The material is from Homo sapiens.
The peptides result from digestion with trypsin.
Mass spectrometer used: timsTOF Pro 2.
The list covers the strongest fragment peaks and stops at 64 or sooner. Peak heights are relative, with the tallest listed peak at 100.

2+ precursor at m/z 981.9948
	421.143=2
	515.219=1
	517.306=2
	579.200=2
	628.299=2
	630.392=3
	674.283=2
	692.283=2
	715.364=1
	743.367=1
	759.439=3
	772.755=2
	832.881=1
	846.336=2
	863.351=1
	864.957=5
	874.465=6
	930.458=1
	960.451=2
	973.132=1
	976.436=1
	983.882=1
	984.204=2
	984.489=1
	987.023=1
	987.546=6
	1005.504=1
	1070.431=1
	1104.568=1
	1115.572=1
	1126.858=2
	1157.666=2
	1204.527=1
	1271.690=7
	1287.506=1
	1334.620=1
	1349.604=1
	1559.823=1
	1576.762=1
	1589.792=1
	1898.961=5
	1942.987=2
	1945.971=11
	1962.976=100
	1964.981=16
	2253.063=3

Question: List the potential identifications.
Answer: SM[+15.9949]GEGTINGLLDELLQTR
Certainty: high, 99%

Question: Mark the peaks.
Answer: precursor (1962.976), y11 (1271.690), y8 (987.546), y7 (874.465), y16^2+ (864.957), y6 (759.439), y5 (630.392), y4 (517.306), b7 (692.283), b7-H2O (674.283), b9-NH3 (846.336), y10 (1157.666), b4 (421.143), b6 (579.200), b9 (863.351), b10 (976.436)